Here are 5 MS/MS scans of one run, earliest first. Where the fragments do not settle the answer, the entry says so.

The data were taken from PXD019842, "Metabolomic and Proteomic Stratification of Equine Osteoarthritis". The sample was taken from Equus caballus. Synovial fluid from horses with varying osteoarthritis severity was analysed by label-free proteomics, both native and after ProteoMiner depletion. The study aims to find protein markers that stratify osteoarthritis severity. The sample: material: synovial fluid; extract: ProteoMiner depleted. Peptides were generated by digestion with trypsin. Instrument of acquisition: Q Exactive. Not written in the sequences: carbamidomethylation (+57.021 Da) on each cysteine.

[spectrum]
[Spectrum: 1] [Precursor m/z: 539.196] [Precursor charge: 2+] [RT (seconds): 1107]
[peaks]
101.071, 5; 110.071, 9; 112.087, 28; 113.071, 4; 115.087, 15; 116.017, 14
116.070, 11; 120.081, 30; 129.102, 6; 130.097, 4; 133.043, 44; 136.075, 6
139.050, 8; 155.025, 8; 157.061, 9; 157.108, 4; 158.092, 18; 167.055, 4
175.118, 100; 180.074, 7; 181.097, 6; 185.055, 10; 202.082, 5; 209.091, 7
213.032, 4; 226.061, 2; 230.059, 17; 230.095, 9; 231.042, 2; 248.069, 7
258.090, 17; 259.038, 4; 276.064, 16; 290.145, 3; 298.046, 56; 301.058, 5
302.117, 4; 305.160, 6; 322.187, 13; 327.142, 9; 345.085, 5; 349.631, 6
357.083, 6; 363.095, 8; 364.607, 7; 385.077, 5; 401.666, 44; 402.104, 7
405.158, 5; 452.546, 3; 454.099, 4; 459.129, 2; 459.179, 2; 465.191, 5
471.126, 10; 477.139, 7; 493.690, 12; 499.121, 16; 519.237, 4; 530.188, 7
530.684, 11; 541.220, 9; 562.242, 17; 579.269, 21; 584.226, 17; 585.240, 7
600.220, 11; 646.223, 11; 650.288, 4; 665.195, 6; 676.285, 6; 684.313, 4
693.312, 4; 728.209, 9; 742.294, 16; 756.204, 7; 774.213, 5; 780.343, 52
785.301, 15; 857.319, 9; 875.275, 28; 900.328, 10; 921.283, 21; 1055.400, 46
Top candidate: CDSNPCFR with a sodium ion in place of a proton (+21.982 Da) (unlocalised) - 0.90
Interpreted peaks: immonium R-NH3 (112.087); immonium F (120.081); a1 (133.043); y1-H2O (157.108); y1-NH3 (158.092); y1 (175.118); internal SN (202.082); internal PC-CO (230.095); internal PC (258.090); b2 (298.046); y2-NH3 (305.160); y2 (322.187); a3 (357.083); b3 (385.077); internal PCF (405.158); y7^2+ (459.179); y3-NH3 (465.191); a4 (471.126); b4 (499.121); p-H2O^2+ (530.188); p-NH3^2+ (530.684); y4-NH3 (562.242); y4 (579.269); y5-NH3 (676.285); y5 (693.312); a6 (728.209); b6 (756.204); y6 (780.343); y7-NH3 (900.328)

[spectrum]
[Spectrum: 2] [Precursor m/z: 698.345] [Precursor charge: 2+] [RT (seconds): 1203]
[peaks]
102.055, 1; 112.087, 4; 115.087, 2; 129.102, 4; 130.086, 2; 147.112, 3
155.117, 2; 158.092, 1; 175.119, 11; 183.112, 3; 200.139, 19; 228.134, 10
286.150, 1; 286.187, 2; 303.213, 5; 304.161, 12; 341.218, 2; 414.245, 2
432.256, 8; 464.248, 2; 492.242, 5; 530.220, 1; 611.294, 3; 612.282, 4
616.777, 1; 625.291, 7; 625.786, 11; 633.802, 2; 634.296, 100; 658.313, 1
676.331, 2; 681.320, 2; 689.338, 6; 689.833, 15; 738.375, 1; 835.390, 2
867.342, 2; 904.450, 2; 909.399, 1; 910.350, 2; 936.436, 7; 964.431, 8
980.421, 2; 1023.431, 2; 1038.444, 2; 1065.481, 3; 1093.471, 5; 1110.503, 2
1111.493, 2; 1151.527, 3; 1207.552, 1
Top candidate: NLIEQTNEERK plus a sodium ion in place of a proton (+21.982 Da), site not determined - 0.90
Interpreted peaks: immonium E (102.055); immonium R-NH3 (112.087); y1-H2O (129.102); y1-NH3 (130.086); y1 (147.112); a2 (200.139); b2 (228.134); y2-NH3 (286.187); y2 (303.213); b3 (341.218); y3-H2O (414.245); y3 (432.256); a4 (464.248); b4 (492.242); b10-NH3^2+ (616.777); b10^2+ (625.291); y5-NH3 (658.313); p-H2O^2+ (689.338); p-NH3^2+ (689.833); b7 (835.390); y7 (904.450); a8 (936.436); b8 (964.431); y8-NH3 (1038.444); a9 (1065.481); b9 (1093.471); y9-NH3 (1151.527)

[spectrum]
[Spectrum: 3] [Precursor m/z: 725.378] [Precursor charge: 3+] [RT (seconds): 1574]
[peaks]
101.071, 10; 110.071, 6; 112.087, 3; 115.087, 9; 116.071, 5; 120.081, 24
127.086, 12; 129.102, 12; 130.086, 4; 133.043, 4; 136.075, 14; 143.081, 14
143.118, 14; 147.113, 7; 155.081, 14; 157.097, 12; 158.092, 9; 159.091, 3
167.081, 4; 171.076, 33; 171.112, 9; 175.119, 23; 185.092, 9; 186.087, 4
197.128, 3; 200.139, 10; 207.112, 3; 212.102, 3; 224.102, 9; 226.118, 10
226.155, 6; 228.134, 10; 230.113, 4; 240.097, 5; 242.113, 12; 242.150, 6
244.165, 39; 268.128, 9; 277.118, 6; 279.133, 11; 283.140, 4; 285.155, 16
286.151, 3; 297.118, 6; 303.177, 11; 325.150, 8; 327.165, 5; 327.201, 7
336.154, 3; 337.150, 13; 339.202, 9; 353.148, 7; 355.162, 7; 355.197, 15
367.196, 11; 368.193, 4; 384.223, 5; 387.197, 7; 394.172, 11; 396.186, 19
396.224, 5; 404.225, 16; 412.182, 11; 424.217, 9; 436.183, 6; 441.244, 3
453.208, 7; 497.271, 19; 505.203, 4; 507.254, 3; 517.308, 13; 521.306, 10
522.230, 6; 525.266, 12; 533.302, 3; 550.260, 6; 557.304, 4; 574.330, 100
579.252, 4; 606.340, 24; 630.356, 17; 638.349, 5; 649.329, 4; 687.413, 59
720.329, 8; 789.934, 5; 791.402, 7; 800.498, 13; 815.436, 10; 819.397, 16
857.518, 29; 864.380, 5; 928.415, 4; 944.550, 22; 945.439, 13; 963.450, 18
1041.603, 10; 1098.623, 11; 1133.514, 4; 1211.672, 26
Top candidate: GSP(+15.99)GPQGPP(+15.99)GVP(+15.99)GPSGLIGITGAR - 0.65
Interpreted peaks: immonium Q (101.071); immonium R-NH3 (112.087); internal GP-CO (127.086); internal GV-CO (129.102); internal P(+15.99)G-CO (143.081); internal GL-CO (143.118); internal GP (155.081); internal GV (157.097); y1-NH3 (158.092); internal PS-H2O (167.081); internal P(+15.99)G (171.076); internal GL (171.112); y1 (175.119); internal PS (185.092); internal QG (186.087); internal GPS-H2O (224.102); internal PQ (226.118); a3 (230.113); b3-H2O (240.097); internal GPS (242.113); internal P(+15.99)GP (268.128); internal GPQ (283.140); y3-NH3 (286.151); b4-H2O (297.118); y3 (303.177); internal GPP(+15.99)G (325.150); internal GVP(+15.99)G (327.165); internal SP(+15.99)GP (355.162); internal PSGL (355.197); internal PP(+15.99)GV (367.196); y4-NH3 (387.197); b5-H2O (394.172); internal P(+15.99)GPQ (396.186); y4 (404.225); b5 (412.182); internal P(+15.99)GPQG (453.208); y5 (517.308); y11^2+ (521.306); b6-H2O (522.230); internal P(+15.99)GPSGL (525.266); internal P(+15.99)GPQGP (550.260); y6-NH3 (557.304); y6 (574.330); b7-H2O (579.252); y13^2+ (606.340); y7 (687.413); y8 (800.498); y9 (857.518); b10 (864.380); y10 (944.550); b11-H2O (945.439); b11 (963.450); y11 (1041.603); y12 (1098.623); b13 (1133.514); y13 (1211.672)

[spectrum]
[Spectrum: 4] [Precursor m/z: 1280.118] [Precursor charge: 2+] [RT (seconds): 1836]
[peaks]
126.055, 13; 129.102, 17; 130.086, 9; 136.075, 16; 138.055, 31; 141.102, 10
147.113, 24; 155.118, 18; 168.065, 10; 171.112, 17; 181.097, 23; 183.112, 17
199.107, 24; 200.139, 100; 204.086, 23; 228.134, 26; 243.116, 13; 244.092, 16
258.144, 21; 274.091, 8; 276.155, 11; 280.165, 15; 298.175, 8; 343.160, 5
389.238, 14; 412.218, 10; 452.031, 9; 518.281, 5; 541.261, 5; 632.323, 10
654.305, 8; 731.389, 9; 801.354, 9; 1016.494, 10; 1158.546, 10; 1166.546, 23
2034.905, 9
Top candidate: NIPTVNENLENYYLEVNELEK plus a sodium ion in place of a proton (+21.982 Da), site not determined - 0.40
Interpreted peaks: y1-H2O (129.102); y1-NH3 (130.086); immonium Y (136.075); y1 (147.113); internal PT-CO (171.112); internal PT-H2O (181.097); internal PT (199.107); a2 (200.139); b2 (228.134); internal NE (244.092); y2-H2O (258.144); y2 (276.155); internal PTV-H2O (280.165); internal PTV (298.175); internal VNE (343.160); y3 (389.238); internal PTVN (412.218); y4 (518.281); internal PTVNE (541.261); y5 (632.323); y6 (731.389); y19^2+ (1166.546); y16 (2034.905)

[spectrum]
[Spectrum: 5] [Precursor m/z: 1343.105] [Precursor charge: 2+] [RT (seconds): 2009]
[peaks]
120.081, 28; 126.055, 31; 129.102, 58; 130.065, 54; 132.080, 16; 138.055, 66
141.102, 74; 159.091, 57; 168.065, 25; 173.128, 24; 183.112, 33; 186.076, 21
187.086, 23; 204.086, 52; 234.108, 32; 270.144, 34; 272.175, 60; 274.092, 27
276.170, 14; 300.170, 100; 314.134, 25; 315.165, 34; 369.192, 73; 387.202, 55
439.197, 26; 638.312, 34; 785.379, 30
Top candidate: LWSLNPDTGLWEEEDDFKFESQ - 0.60
Interpreted peaks: immonium F (120.081); immonium W (159.091); y2 (234.108); a2 (272.175); internal FK (276.170); b2 (300.170); internal PDT (314.134); internal SLN (315.165); b3-H2O (369.192); b3 (387.202); y5 (638.312); y6 (785.379)